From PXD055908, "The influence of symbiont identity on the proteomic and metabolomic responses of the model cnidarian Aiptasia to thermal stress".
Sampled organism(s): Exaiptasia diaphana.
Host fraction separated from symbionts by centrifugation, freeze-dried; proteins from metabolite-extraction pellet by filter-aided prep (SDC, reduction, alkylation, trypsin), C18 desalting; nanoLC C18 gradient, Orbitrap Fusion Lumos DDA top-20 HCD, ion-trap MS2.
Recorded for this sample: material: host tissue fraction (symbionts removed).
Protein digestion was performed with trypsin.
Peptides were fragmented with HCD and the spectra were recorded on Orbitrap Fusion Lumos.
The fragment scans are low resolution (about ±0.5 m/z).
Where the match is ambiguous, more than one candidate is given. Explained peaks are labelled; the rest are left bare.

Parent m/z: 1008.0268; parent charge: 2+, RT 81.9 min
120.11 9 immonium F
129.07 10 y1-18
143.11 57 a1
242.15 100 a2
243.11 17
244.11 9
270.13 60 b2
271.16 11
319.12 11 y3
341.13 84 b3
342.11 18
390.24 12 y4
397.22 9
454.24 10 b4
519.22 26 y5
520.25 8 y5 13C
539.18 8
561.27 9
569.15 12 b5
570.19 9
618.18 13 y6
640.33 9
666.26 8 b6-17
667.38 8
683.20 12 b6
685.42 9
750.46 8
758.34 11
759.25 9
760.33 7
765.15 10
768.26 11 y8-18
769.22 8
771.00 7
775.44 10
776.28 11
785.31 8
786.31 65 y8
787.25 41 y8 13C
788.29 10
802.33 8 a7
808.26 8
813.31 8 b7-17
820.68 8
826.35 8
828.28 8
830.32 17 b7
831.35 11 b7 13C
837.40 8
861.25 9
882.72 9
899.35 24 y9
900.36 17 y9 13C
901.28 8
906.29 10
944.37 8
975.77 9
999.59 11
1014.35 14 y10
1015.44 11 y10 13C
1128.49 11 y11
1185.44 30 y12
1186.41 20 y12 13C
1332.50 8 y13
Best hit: [+57.0215]-LVAIDNFGNDLPAVEAATK
Estimated confidence: likely
Alternatives: -
Precursor neutral mass: 2014.039 Da